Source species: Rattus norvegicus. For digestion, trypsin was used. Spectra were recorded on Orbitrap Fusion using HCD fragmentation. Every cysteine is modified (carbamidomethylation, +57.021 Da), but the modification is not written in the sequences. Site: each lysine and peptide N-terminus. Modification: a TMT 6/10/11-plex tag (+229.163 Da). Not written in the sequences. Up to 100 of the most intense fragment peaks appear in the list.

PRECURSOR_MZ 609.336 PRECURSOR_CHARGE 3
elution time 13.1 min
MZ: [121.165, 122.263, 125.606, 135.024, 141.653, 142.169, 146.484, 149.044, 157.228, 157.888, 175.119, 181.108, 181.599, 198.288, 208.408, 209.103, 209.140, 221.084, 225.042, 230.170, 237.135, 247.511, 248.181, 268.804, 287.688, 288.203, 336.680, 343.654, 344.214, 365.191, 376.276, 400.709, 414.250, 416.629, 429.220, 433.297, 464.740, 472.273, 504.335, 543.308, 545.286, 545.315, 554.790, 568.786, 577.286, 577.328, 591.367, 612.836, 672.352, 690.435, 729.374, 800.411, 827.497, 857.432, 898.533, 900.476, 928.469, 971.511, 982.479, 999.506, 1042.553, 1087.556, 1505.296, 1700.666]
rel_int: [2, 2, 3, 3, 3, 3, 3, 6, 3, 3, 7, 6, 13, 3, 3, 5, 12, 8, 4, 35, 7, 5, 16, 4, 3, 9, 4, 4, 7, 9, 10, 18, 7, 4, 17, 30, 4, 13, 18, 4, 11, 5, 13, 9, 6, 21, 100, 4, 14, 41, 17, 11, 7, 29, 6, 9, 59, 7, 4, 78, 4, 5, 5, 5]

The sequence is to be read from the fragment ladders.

The precursor ion (m/z 609.336, charge 3+) has a neutral mass of 1824.986 Da.

y series, C-terminal residue first, counted from water plus a proton (19.018):
y1 376.276: +357.258 = K(+229.16)
y2 433.297: +57.021 = G
y3 504.335: +71.038 = A
y4 591.367: +87.032 = S
y5 690.435: +99.068 = V
y6 827.497: +137.062 = H
y7 898.533: +71.036 = A
MH+ minus the last y ion: 927.46 = a gap of unknown composition

b series, N-terminal end first, starting from the mass of a proton (1.007):
b1 344.214: +343.207 = N with the terminal +229.16
b2 472.273: +128.059 = Q
b3 543.308: +71.035 = A
b4 672.352: +129.044 = E
b5 729.374: +57.022 = G
b6 800.411: +71.037 = A
b7 857.432: +57.021 = G
b8 928.469: +71.037 = A
b9 999.506: +71.037 = A

The peptide comes out as NQAEGAGAAHVSAGK, calculated mass 1824.985 Da.

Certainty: near certain
Ions assigned: internal AH-CO at 181.11 | internal AH at 209.10 | internal HV-CO at 209.14 | tag ion at 230.17 | internal HV at 237.14 | b1 at 344.21 | y1 at 376.28 | y6++ at 414.25 | y2 at 433.30 | b2 at 472.27 | y3 at 504.34 | b3 at 543.31 | b10++ at 568.79 | y4 at 591.37 | b4 at 672.35 | y5 at 690.44 | b5 at 729.37 | b6 at 800.41 | y6 at 827.50 | b7 at 857.43 | y7 at 898.53 | a8 at 900.48 | b8 at 928.47 | a9 at 971.51 | b9-NH3 at 982.48 | b9 at 999.51